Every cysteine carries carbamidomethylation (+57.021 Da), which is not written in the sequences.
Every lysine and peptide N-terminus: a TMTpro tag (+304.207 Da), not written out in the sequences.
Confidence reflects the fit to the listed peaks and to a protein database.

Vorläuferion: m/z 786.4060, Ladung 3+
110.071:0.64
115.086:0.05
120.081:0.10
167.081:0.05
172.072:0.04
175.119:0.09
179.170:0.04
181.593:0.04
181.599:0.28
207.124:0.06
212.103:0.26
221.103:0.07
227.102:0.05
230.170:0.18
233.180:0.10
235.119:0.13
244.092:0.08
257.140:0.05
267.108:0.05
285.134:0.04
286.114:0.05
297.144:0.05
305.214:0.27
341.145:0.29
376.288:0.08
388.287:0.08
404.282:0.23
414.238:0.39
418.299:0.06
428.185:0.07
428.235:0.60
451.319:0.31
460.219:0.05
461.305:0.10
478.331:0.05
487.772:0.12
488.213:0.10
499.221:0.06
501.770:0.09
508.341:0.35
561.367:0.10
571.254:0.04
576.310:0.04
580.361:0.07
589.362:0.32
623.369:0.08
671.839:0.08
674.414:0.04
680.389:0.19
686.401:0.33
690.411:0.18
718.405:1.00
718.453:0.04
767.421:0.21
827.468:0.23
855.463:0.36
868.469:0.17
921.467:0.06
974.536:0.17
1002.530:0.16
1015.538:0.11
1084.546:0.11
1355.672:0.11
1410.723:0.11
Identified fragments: [(451.319, "y1+ +K"), (508.341, "y2+ +G"), (623.369, "y3+ +D"), (680.389, "y4+ +G"), (767.421, "y5+ +S"), (868.469, "y6+ +T"), (1015.538, "y7+ +F"), (1355.672, "y10+ +PNE"), (404.282, "b1+ +V"), (461.305, "b2+ +G"), (589.362, "b3+ +Q"), (718.405, "b4+ +E"), (855.463, "b5+ +H"), (428.235, "b5++"), (1002.530, "b6+ +F"), (501.770, "b6++"), (671.839, "b9++ +PNE"), (376.288, "a1+"), (561.367, "a3+"), (690.411, "a4+"), (827.468, "a5+"), (974.536, "a6+"), (212.103, "internal PN"), (244.092, "internal NE"), (257.140, "internal HF-CO"), (267.108, "internal EH"), (285.134, "internal HF"), (341.145, "internal PNE"), (488.213, "internal FPNE"), (110.071, "imm H"), (120.081, "imm F"), (305.214, "tag ion")]
Potential peptides:
* VGQEHFPNEFTSGDGK (confidence 99%)
PTMs: only the fixed ones | Error: +0.7 ppm | Explained intensity: 70% | Bonds covered: 13 of 15 | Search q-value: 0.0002 | Taxon: Mus musculus | Order not fixed by the main ion series: P7-E9

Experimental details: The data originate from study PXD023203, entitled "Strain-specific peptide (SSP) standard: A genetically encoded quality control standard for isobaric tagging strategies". Organism: Mus musculus. Digested with trypsin. Tandem mass spectra were obtained on Orbitrap Eclipse by means of HCD fragmentation.